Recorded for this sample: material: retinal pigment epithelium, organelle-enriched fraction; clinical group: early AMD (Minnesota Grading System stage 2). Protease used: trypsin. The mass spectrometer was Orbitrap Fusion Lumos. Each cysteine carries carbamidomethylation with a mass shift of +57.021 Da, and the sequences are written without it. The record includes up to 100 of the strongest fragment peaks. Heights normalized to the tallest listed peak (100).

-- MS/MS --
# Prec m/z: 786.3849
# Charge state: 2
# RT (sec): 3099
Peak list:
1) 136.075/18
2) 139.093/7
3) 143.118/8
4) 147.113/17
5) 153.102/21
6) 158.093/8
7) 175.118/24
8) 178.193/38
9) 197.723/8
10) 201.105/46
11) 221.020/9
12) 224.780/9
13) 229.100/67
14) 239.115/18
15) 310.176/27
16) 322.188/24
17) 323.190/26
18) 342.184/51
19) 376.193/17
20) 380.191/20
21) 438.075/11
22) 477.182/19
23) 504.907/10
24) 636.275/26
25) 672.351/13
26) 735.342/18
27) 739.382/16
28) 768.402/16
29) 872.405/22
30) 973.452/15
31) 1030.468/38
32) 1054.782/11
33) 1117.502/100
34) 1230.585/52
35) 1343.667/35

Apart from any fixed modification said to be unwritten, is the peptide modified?
No modification to report.

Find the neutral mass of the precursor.
Using (m/z − 1.00728) × 2, the mass is 1570.755 Da.

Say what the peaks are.
175.12 -> y1, 376.19 -> y4, 636.28 -> y6, 735.34 -> y7, 872.41 -> y8, 973.45 -> y9, 1030.47 -> y10, 1117.50 -> y11, 1230.59 -> y12, 1343.67 -> y13, 229.10 -> b2, 342.18 -> b3, 158.09 -> y1-NH3, 201.11 -> a2, 239.12 -> int TH

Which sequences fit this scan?
PMLLSGTHVMEGSGR 99%

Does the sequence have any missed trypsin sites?
No.

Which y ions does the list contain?
y1, y4, y6, y7, y8, y9, y10, y11, y12 and y13.

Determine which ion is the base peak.
mz=1117.502; ion=y11; description=the last 11 residues (SGTHVMEGSGR), charge 1+

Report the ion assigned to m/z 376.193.
It is y4 at m/z 376.193: the last 4 residues (GSGR), charge 1+.